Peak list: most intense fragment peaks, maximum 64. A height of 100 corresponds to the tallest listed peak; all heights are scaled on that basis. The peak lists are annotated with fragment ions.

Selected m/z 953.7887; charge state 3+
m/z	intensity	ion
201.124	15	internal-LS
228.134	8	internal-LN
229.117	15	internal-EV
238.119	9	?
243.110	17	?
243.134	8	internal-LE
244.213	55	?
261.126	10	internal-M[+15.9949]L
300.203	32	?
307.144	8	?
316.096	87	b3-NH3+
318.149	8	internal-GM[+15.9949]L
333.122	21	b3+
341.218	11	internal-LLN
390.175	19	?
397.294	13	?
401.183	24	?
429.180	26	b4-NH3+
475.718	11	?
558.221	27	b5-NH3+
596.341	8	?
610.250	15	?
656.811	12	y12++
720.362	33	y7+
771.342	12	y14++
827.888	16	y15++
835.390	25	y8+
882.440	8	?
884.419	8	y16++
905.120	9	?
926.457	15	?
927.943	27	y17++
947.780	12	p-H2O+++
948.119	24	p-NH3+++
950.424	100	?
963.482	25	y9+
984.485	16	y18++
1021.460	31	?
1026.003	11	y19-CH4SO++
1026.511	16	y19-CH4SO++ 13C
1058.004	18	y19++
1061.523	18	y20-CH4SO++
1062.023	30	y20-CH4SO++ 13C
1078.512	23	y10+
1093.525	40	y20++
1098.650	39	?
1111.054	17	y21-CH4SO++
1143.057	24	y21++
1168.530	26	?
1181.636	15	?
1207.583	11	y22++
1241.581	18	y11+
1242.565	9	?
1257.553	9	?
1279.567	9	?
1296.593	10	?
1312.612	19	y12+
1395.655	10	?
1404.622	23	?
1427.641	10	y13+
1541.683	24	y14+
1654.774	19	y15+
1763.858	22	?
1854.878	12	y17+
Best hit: QGM[+15.9949]LEVAM[+15.9949]LSLLNDAYDKDGSSNTVR - 99%
Modifications: oxidation on M3 and oxidation on M8 | Formula: C118H195N33O45S2 | Calculated monoisotopic mass: 2858.3426 Da | Matched intensity: 58% | Protein match: Protein kinase, putative (EHI_118080, C4LYZ2) | Position in protein: 150-175 | Measured neutral mass: 2858.344 Da

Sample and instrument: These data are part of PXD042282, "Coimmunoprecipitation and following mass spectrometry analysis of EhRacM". Sample organism: Entamoeba histolytica HM-1:IMSS. Recorded for this sample: strain: HM-1:IMSS; material: trophozoites; genotype: HA-EhRacM overexpression; treatment: DSP crosslinking; medium: BIS medium; extract: anti-HA co-immunoprecipitation eluate. The peptides come from proteins digested with trypsin. For these measurements the instrument was Orbitrap Fusion Lumos.